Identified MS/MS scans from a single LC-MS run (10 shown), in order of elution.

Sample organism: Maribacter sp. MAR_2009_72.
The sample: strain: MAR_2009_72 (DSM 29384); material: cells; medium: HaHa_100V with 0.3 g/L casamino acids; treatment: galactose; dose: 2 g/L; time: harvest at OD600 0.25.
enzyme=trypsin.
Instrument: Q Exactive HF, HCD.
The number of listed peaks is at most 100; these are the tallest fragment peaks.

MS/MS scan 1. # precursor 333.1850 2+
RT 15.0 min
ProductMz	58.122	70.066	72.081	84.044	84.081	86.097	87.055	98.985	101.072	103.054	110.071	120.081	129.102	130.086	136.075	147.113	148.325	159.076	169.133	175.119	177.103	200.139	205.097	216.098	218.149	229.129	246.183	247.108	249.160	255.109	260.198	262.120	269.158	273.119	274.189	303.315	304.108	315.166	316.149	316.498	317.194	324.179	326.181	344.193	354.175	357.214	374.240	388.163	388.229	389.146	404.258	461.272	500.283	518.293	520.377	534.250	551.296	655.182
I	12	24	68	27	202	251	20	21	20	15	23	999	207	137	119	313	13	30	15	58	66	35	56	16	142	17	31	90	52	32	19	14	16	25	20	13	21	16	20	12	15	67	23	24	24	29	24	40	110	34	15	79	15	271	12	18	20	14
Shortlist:
1. FGGASVK | 99%
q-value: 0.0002
Fragment matches:
72.08  imm(V)
84.08  imm(K-NH3)
120.08  imm(F)
129.10  y1-H2O
130.09  y1-NH3
147.11  y1
159.08  int AS
177.10  a2
205.10  b2
216.10  int GAS
246.18  y2
262.12  b3
273.12  int GGAS
315.17  int GASV
324.18  precursor-H2O^2
461.27  y5
500.28  y6-H2O
518.29  y6

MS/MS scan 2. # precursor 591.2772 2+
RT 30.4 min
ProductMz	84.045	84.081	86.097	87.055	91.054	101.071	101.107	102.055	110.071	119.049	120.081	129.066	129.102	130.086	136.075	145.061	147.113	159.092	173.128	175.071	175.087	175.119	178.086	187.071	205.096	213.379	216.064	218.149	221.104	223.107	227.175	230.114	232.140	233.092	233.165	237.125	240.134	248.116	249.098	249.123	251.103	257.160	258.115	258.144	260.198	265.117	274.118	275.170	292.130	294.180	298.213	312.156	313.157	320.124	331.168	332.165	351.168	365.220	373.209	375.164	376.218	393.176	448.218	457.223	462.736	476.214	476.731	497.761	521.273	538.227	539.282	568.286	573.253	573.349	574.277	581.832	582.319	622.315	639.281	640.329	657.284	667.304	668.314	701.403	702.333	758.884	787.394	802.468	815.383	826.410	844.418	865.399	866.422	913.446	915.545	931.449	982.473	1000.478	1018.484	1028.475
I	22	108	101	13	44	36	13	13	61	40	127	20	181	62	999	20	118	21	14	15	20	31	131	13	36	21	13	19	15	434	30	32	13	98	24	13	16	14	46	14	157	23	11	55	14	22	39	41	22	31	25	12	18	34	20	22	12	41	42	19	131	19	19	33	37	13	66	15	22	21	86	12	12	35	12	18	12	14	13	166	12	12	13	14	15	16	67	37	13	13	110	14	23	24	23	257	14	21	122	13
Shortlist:
1. YSSGFTYTQK | 99%
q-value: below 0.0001
Fragment matches:
84.05  imm(Q-NH3)
84.08  imm(K-NH3)
101.07  imm(Q)
101.11  imm(K)
120.08  imm(F)
129.10  y1-H2O
130.09  y1-NH3
136.08  imm(Y)
145.06  int SG
147.11  y1
175.07  int SS
205.10  int GF
223.11  a2
230.11  int TQ
233.09  b2-H2O
237.13  int TY-CO
249.12  int FT
251.10  b2
257.16  y2-H2O
258.14  y2-NH3
265.12  int TY
274.12  int SGF-H2O
275.17  y2
292.13  int SGF
312.16  y5-NH3^2
320.12  b3-H2O
375.16  int YTQ-H2O
376.22  y3
393.18  int YTQ
457.22  y8-H2O^2
521.27  y4-H2O
539.28  y4
622.32  y5-H2O
640.33  y5
787.39  y6
826.41  y7-H2O
844.42  y7
913.45  y8-H2O
931.45  y8
1000.48  y9-H2O
1018.48  y9

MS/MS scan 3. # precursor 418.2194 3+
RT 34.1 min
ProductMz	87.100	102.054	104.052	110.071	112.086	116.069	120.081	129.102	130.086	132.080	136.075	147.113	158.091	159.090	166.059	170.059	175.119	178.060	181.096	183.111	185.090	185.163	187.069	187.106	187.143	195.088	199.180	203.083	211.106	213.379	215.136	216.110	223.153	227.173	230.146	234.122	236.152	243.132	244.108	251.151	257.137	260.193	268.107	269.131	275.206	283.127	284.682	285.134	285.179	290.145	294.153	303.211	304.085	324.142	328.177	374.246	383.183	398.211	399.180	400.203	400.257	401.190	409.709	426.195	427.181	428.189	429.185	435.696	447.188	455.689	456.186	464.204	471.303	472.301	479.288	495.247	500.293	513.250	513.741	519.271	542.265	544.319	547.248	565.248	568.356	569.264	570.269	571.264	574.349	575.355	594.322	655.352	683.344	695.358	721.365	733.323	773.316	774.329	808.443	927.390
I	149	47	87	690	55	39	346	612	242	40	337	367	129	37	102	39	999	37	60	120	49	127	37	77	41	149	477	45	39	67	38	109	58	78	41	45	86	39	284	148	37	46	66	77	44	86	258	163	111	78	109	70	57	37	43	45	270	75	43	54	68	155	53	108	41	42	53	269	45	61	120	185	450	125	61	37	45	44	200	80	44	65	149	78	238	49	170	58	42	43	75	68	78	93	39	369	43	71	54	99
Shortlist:
1. IIVGHWQEDR | 99%
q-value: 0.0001
Fragment matches:
102.05  imm(E)
110.07  imm(H)
112.09  imm(R-NH3)
158.09  y1-NH3
159.09  imm(W)
175.12  y1
199.18  a2
227.17  b2
290.15  y2
294.15  int VGH
427.18  y6-NH3^2
435.70  y6^2
455.69  y7-NH3^2
464.20  y7^2
513.74  y8^2
547.25  y4
733.32  y5
927.39  y7

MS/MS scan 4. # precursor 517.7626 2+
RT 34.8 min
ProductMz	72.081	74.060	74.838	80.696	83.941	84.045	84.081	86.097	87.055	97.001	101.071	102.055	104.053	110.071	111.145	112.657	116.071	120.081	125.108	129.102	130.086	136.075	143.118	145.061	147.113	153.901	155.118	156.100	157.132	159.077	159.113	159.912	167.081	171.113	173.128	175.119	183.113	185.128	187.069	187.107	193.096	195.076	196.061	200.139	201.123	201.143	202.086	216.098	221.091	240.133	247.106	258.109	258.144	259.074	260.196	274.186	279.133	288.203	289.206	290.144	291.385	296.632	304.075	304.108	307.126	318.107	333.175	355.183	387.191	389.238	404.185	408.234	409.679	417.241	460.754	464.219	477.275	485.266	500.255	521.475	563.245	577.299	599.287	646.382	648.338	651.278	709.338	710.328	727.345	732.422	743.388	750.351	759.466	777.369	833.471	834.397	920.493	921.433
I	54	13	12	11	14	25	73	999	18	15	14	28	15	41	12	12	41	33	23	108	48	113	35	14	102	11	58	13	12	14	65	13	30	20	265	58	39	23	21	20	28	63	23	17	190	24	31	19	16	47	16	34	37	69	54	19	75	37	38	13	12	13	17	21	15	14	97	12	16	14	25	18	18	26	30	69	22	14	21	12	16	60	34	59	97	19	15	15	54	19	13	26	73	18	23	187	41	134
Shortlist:
1. LSGEALMGEK | 99%
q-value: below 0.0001
Fragment matches:
84.05  imm(E-H2O)
84.08  imm(K-NH3)
86.10  imm(L/I)
102.06  imm(E)
104.05  imm(M)
129.10  y1-H2O
130.09  y1-NH3
145.06  int SG
147.11  y1
157.13  int AL-CO
159.08  int GE-CO
173.13  a2
183.11  b2-H2O
185.13  int AL
187.07  int GE
201.12  b2
240.13  b3-H2O
258.11  int GEA
258.14  b3
333.18  y3
387.19  b4
464.22  y4
577.30  y5
648.34  y6
777.37  y7
834.40  y8
921.43  y9

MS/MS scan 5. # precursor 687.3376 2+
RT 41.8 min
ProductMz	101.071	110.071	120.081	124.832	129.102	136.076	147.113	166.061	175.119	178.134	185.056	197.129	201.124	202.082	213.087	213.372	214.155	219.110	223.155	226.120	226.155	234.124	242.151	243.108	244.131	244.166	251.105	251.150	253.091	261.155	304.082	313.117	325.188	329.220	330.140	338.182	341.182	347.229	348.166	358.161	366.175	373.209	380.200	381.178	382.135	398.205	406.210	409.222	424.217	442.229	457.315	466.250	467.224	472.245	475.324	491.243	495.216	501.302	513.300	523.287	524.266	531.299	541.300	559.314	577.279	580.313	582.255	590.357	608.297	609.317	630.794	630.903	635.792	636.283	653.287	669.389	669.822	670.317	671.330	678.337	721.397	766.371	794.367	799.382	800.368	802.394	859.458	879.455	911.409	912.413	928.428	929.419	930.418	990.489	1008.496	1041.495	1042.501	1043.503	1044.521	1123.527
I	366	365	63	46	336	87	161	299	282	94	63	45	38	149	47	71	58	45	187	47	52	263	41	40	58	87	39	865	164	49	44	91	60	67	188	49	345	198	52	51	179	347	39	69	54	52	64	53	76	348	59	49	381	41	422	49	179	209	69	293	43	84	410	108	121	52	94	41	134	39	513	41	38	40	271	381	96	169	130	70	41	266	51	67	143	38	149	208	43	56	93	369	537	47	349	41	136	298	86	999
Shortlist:
1. LHDELIADYER | 99%
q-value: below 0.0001; Protein match: Hydroxypyruvate isomerase (SAMN05192540_0121, A0A1H4J4Z6)
Fragment matches:
110.07  imm(H)
136.08  imm(Y)
175.12  y1
223.16  a2
251.15  b2
338.18  a3
348.17  b3-H2O
358.16  int DEL
366.18  b3
382.14  int HDE
467.22  y3
495.22  b4
582.26  y4
608.30  b5
630.79  y10^2
653.29  y5
678.34  precursor-H2O^2
766.37  y6
879.46  y7
990.49  y8-H2O
1008.50  y8
1123.53  y9

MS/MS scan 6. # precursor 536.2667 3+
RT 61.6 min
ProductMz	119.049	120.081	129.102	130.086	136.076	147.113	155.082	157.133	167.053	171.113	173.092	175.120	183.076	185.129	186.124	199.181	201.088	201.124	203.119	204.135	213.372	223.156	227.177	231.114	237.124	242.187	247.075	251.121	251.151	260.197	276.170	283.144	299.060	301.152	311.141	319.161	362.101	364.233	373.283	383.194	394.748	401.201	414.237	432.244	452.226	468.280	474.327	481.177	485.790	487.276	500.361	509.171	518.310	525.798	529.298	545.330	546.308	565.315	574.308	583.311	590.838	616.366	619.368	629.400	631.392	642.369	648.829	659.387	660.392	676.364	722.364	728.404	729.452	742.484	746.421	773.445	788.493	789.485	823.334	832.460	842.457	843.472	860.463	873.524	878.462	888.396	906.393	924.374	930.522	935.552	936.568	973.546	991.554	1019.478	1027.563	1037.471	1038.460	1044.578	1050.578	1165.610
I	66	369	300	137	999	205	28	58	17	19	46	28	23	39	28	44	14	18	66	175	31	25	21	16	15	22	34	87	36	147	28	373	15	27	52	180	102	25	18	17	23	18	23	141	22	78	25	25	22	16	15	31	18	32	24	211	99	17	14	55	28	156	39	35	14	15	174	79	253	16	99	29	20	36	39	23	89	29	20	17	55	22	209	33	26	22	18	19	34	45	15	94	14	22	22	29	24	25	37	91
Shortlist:
1. YFMDDFKGETILK | 99%
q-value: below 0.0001
Fragment matches:
120.08  imm(F)
129.10  y1-H2O
130.09  y1-NH3
136.08  imm(Y)
147.11  y1
186.12  int KG
199.18  int IL-CO
227.18  int IL
242.19  y2-H2O
247.08  int MD
260.20  y2
276.17  int FK
283.14  a2
311.14  b2
362.10  int MDD
373.28  y3
394.75  y7^2
401.20  int GETI
468.28  y8^2
474.33  y4
509.17  int FMDD
525.80  y9^2
574.31  y10-H2O^2
583.31  y10^2
648.83  y11^2
660.39  y6
722.36  y12^2
788.49  y7
935.55  y8
1050.58  y9
1165.61  y10
Apparently also in the isolation window: EALIHISNLALIDGK, 3+, precursor 536.31. Ions: b2 201.09, y2 204.14, y3 319.16, y4 432.24, y5 545.33, y6 616.37, y7 729.45, y9 930.52, b9 991.55

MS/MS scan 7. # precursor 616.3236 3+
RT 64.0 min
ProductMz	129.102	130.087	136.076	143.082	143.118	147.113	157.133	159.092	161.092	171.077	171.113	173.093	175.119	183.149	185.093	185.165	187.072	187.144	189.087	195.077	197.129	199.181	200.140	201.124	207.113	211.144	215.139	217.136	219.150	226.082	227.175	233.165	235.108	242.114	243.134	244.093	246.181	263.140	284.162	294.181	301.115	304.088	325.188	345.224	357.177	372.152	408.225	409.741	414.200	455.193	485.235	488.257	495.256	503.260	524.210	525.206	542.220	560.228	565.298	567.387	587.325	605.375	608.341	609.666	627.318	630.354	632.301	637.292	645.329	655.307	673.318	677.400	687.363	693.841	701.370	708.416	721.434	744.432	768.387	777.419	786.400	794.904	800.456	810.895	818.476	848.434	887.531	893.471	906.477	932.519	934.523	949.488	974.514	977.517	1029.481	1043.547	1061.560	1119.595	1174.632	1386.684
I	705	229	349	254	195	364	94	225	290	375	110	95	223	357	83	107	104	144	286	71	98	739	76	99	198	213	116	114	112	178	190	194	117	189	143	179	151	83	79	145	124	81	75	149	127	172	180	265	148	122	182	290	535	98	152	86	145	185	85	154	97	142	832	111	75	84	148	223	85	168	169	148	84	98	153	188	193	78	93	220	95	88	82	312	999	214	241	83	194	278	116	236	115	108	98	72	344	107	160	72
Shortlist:
1. STAGGGEIIENPILSNFK | 99%
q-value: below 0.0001
Fragment matches:
129.10  y1-H2O
130.09  y1-NH3
147.11  y1
161.09  a2
171.08  b2-H2O
189.09  b2
226.08  int GGE-H2O
242.11  b3-H2O
244.09  int GGE
294.18  y2
301.12  int GGGE
325.19  int NPI
357.18  int IEN
408.23  y3
409.74  y7^2
495.26  y4
542.22  b7-H2O
560.23  b7
608.34  y5
655.31  b8-H2O
673.32  b8
768.39  b9-H2O
786.40  b9
800.46  y7-H2O
818.48  y7
932.52  y8
1029.48  b11
1043.55  y9-H2O
1061.56  y9
1174.63  y10

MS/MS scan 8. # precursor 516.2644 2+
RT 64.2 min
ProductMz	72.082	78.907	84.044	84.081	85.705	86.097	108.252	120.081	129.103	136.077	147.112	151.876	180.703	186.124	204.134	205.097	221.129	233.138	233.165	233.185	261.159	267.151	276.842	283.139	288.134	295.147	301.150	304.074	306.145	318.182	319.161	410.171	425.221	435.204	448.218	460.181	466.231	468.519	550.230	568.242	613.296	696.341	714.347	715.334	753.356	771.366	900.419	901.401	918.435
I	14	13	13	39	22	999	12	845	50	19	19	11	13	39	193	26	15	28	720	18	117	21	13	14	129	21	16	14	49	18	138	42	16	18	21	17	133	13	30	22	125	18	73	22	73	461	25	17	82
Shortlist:
1. LFGTFFDGK | 99%
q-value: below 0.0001
Fragment matches:
84.08  imm(K-NH3)
86.10  imm(L/I)
120.08  imm(F)
129.10  y1-H2O
147.11  y1
186.12  y2-H2O
204.13  y2
205.10  int FG
233.17  a2
261.16  b2
288.13  int FGT-H2O
301.15  y3-H2O
306.15  int FGT
318.18  b3
319.16  y3
410.17  int FFD
448.22  y4-H2O
466.23  y4
613.30  y5
696.34  y6-H2O
714.35  y6
753.36  y7-H2O
771.37  y7
900.42  y8-H2O
901.40  y8-NH3
918.44  y8

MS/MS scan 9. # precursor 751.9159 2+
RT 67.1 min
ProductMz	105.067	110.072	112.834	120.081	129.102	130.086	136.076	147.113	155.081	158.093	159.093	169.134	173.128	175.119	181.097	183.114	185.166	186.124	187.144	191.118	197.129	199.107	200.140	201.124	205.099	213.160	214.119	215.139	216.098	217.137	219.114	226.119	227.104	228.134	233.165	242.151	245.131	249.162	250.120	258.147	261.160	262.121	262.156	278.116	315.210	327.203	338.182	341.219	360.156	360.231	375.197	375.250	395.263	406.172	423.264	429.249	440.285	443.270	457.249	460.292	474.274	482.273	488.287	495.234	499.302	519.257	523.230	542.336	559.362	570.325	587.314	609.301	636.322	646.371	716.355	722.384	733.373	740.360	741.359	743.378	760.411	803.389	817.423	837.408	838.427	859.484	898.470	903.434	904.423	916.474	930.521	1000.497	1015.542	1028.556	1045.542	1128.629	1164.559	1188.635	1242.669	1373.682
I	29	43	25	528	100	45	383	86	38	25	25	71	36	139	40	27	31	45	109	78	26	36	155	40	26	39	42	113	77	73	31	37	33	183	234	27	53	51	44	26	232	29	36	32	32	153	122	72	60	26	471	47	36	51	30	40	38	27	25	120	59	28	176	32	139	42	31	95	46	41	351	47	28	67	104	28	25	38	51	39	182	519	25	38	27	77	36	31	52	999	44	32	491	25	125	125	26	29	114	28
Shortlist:
1. FLNLVISEPDISR | 99%
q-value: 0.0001
Fragment matches:
120.08  imm(F)
158.09  y1-NH3
173.13  int IS-CO
175.12  y1
183.11  int IS-H2O
185.17  int LV-CO
199.11  int EP-CO
200.14  int LN-CO
201.12  int IS
213.16  int LV
227.10  int EP
228.13  int LN
233.17  a2
261.16  b2
327.20  int NLV
341.22  int LNL
440.29  int LNLV
460.29  a4
488.29  b4
570.33  b5-NH3
587.31  y5
716.36  y6
803.39  y7
898.47  y8-H2O
916.47  y8
1015.54  y9
1128.63  y10
1242.67  y11

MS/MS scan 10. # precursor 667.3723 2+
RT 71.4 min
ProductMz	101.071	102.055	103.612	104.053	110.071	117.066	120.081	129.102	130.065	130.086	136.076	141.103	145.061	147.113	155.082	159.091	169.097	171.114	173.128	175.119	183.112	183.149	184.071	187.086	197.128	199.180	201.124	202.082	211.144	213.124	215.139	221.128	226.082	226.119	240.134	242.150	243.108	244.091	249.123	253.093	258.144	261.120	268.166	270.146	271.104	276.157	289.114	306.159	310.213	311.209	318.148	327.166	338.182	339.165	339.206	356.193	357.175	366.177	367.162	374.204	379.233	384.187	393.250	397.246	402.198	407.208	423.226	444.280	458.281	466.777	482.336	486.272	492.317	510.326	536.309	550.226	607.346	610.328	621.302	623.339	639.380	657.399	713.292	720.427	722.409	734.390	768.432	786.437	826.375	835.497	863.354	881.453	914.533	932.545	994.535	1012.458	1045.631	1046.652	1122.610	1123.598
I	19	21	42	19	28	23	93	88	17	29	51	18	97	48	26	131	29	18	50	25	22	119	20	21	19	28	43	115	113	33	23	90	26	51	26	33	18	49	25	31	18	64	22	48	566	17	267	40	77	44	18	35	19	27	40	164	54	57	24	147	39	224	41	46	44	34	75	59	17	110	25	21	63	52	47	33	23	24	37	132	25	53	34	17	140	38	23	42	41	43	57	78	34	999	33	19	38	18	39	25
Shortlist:
1. SGGSIPIVSLFEK | 99%
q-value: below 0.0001
Fragment matches:
102.06  imm(E)
117.07  a2
120.08  imm(F)
129.10  y1-H2O
130.09  y1-NH3
145.06  b2
147.11  y1
173.13  int SI-CO
183.11  int SI-H2O
183.15  int IP-CO
184.07  b3-H2O
201.12  int SI
202.08  b3
211.14  int IP
258.14  y2-H2O
261.12  a4
271.10  b4-H2O
276.16  y2
289.11  b4
310.21  int PIV
374.20  a5
384.19  b5-H2O
397.25  int PIVS
402.20  b5
423.23  y3
466.78  y8^2
510.33  int PIVSL
536.31  y4
623.34  y5
657.40  int PIVSLF
722.41  y6
835.50  y7
914.53  y8-H2O
932.55  y8
1045.63  y9